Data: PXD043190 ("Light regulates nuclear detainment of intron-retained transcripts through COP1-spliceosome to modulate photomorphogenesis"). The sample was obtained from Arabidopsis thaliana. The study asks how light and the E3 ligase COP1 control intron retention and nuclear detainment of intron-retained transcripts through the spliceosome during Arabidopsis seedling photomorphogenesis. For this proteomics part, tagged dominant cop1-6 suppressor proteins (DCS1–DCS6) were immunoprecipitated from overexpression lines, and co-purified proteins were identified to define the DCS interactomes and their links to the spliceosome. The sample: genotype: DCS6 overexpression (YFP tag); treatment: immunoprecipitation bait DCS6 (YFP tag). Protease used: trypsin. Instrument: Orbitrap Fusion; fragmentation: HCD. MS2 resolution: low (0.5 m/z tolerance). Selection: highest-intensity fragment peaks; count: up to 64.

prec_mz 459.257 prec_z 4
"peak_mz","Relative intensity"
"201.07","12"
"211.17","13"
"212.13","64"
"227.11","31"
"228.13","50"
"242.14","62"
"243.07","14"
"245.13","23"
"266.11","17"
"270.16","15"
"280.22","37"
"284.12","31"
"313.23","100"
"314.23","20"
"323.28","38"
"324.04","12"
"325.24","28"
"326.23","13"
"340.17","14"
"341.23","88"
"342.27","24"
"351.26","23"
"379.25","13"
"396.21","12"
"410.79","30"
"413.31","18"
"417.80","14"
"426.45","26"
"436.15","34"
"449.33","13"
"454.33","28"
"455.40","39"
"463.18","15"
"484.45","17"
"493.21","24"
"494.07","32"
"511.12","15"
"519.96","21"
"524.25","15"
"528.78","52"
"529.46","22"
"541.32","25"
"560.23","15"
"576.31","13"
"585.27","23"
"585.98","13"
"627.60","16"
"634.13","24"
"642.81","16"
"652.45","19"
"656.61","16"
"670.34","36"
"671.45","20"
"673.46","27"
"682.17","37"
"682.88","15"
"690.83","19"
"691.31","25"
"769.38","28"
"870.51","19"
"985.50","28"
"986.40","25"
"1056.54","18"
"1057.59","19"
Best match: LAGVIPNLADTVEKEHK
Probability: 99%
Monoisotopic mass: 1832.9996 Da
Observed mass: 1832.999 Da
Labelled peaks: 242.14 [b3], 266.11 [y2-H2O], 284.12 [y2], 313.23 [a4], 341.23 [b4], 396.21 [y3-NH3], 413.31 [y3], 454.33 [b5], 493.21 [y8++], 524.25 [y4-NH3 or b11-H2O++], 528.78 [y9++], 541.32 [y4], 585.27 [y10++], 642.81 [y11++], 670.34 [y5], 671.45 [y5 isotope], 691.31 [y12++], 769.38 [y6], 870.51 [y7], 985.50 [y8], 1056.54 [y9]